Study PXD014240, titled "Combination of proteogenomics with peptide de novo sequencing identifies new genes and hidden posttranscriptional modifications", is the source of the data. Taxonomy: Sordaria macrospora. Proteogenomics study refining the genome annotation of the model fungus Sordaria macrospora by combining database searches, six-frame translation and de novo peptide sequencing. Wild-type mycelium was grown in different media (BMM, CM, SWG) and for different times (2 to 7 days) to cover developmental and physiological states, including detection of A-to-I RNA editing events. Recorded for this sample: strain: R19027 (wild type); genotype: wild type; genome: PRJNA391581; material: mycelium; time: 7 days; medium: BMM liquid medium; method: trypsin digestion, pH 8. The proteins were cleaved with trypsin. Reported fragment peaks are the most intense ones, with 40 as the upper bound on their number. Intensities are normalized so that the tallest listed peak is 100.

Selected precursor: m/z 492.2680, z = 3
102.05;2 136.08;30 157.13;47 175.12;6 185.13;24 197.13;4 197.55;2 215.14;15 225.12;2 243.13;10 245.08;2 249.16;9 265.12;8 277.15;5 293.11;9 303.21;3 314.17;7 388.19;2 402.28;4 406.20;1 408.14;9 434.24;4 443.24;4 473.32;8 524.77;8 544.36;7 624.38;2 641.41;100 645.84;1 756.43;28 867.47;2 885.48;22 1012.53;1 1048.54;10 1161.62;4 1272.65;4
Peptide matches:
  ALELYEDPAAVKR (confidence 99%)
Calculated monoisotopic mass: 1473.7827 Da | Explained intensity: 98% | Backbone bonds with an ion: 11 of 12 | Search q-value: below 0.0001
What each peak is: y6 at 641.41; a2 at 157.13; Imm-Y at 136.08; y7 at 756.43; b2 at 185.13; y8 at 885.48; internal-LE-CO at 215.14; internal-LE at 243.13; y9 at 1048.54; internal-LY-CO at 249.16; internal-YED at 408.14; internal-YE at 293.11; y9²⁺ at 524.77; y4 at 473.32; internal-YE-CO at 265.12; b3 at 314.17; y5 at 544.36; y1 at 175.12; internal-LY at 277.15; y11-H2O at 1272.65; y8²⁺ at 443.24; y3 at 402.28; y8-H2O²⁺ at 434.24; y10 at 1161.62; y2 at 303.21; Imm-E at 102.05; y8-H2O at 867.47; internal-ELY-H2O at 388.19; internal-LE-H2O at 225.12; y6-NH3 at 624.38; internal-ED at 245.08; y11²⁺ at 645.84; internal-ELY at 406.20